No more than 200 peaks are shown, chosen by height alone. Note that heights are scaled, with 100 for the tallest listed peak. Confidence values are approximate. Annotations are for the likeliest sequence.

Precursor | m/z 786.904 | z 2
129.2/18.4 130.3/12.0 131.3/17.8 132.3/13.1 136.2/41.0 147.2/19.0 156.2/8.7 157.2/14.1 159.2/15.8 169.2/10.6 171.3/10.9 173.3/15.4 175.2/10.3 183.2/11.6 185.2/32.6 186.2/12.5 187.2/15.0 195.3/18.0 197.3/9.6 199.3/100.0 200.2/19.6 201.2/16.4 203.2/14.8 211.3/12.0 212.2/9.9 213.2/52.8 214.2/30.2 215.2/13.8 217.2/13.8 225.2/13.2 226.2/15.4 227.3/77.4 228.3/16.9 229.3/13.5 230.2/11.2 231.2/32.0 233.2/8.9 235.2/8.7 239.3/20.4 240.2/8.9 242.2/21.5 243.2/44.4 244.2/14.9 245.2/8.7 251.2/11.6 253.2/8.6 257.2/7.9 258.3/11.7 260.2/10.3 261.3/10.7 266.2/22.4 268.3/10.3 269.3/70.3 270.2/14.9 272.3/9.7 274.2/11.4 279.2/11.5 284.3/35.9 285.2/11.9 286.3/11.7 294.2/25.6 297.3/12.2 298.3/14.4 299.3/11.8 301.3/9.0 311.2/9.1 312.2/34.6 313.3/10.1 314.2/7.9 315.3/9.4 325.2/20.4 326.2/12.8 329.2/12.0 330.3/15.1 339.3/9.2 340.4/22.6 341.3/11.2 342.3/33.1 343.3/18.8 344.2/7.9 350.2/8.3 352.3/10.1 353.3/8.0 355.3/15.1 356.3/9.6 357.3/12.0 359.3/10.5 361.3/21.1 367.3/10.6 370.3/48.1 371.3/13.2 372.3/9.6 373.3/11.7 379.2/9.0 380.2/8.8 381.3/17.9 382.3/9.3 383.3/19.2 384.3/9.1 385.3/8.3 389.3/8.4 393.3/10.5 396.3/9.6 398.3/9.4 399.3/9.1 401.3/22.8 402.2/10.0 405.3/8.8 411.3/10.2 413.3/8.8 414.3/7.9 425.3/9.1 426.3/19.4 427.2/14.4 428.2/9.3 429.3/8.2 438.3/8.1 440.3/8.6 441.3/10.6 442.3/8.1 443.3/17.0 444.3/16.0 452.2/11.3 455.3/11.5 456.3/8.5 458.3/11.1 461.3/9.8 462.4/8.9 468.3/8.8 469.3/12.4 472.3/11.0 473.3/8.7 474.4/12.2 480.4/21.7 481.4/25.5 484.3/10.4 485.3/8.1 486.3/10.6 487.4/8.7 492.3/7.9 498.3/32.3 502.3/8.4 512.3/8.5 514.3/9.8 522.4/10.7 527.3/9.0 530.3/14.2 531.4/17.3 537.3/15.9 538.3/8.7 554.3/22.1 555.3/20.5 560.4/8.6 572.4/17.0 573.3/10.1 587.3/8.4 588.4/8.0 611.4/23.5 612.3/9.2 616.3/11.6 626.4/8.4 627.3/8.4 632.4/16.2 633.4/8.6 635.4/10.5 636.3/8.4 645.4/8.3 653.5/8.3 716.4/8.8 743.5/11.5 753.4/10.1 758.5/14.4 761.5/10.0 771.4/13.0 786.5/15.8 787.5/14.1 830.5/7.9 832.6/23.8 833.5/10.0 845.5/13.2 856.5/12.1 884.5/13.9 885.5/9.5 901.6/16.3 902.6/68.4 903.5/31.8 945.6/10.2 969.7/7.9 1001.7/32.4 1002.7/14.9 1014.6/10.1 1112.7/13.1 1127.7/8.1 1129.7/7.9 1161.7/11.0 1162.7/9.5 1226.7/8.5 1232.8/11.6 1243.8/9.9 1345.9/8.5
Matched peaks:
y2+ 269.3
y3+ 370.3
y4+ 498.3
y5+ 611.4
y6+ 758.5
y7+ 845.5
y8+ 902.6
y9+ 1001.7
y10+ 1129.7
y11+ 1243.8
b2+ 231.2
b3+ 330.3
b4+ 444.3
b5+ 572.4
y2-H2O+ 251.2
y4-H2O+ 480.4
y4-NH3+ 481.4
y9-H2O++ 492.3
b2-H2O+ 213.2
b3-H2O+ 312.2
b4-H2O+ 426.3
b5-H2O+ 554.3
b6-H2O+ 653.5
a2+ 203.2
y3+ iso1 371.3
y5+ iso1 612.3
y8+ iso1 903.5
y9+ iso1 1002.7
Best match: ETVNQVGSFIQTHL
Match probability: 99%
Modifications: none | Chemical formula: C69H109N19O23 | Monoisotopic mass: 1571.7944 Da | Share of listed intensity explained: 23% | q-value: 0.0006 | Precursor neutral mass: 1571.793 Da | Peptide ends: one end was not made by the enzyme

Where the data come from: The biological source of the sample is Apis mellifera. The study maps the cell surface proteome (surfaceome) of honey bee hemocytes to catalogue proteins that mediate immune cell interactions. Hemocytes were shaved with trypsin to release surface peptides, which were analysed by shotgun proteomics alongside transcriptomics. Experimental condition: material: hemocytes; extract: cell-surface tryptic shaving peptides. Peptides were generated by digestion with trypsin. The spectra come from Orbitrap Exploris 240, and fragmentation was by HCD. Low-resolution MS/MS; allow 0.5 m/z on fragment masses.